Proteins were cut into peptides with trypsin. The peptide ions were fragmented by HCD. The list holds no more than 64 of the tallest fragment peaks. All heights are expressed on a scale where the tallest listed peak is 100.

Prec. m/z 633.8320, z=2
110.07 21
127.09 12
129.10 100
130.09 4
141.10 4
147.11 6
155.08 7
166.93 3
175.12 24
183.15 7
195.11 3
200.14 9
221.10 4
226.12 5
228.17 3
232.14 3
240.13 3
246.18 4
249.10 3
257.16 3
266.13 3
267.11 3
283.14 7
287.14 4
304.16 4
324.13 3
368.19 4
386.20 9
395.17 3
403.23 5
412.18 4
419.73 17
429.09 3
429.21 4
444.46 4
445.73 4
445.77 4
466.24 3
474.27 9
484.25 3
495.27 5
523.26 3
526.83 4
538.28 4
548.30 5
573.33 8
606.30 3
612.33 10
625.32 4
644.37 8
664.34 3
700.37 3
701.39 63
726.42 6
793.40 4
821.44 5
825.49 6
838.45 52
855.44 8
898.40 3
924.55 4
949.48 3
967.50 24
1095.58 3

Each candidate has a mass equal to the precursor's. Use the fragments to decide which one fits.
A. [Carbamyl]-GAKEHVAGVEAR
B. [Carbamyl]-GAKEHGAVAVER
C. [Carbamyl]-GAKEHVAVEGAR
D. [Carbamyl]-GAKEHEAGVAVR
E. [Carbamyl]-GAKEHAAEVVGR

B
Matched b and y ions stand at 11 for A, 15 for B, 9 for C, 10 for D and 10 for E.

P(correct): 0.99
Annotation:
ion	m/z
y7	701.39
y8	838.45
y1	175.12
y9	967.50
imm(H)	110.07
y8^2+	419.73
y4	474.27
y3-NH3	386.20
internal AK	200.14
y6	644.37
y5	573.33
b3-NH3	283.14
y10^2+	548.30
y3	403.23
y8-NH3	821.44
y2-NH3	287.14
precursor-NH3^2+	625.32
b4	429.21
b4-NH3	412.18
b8	793.40
y2	304.16
internal HGA	266.13
internal AKEH	466.24
internal EH-H2O	249.10
y9-H2O	949.48
internal EHGA	395.17
internal EH	267.11
y9^2+	484.25
internal EHG	324.13
y10	1095.58